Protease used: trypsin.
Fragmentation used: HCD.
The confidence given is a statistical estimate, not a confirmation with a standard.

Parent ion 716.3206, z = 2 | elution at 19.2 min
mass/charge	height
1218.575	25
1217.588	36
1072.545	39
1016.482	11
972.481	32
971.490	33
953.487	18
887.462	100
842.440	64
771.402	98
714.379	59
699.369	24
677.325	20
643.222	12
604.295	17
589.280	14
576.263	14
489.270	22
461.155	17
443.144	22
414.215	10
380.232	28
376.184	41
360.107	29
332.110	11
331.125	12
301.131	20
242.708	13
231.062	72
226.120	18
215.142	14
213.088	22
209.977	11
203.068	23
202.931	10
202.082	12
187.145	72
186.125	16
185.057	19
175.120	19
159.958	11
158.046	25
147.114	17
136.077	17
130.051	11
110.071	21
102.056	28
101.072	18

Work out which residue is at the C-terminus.
K (lysine).

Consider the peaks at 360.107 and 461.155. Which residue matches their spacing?
The two peaks differ by 101.048; this matches threonine (T), residue mass 101.048.

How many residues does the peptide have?
Peptide length = 14 residues.

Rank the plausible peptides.
N[Deamidated]DETEAGPQLGGDK
P(correct): 0.98
Next best: none

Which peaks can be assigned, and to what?
y8+ 771.402; b2+ 231.062; y9+ 842.440; y7+ 714.379; y4+ 376.184; y11+ 1072.545; y10+ 971.490; b3+ 360.107; immonium E 102.056; a2+ 203.068; b4-H2O+ 443.144; y5+ 489.270; PQ internal 226.120; immonium Q 101.072; y10-H2O+ 953.487; y1+ 147.114; b4+ 461.155; b6-H2O+ 643.222; a3+ 332.110

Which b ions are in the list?
b2, b3 and b4.

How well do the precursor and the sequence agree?
Theoretical m/z = 716.3153, thus error = +7.3 ppm.

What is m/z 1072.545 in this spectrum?
The peak at m/z 1072.545 is assigned to y11+, which represents the last 11 residues (TEAGPQLGGDK), charge 1+.

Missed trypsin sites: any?
None were missed.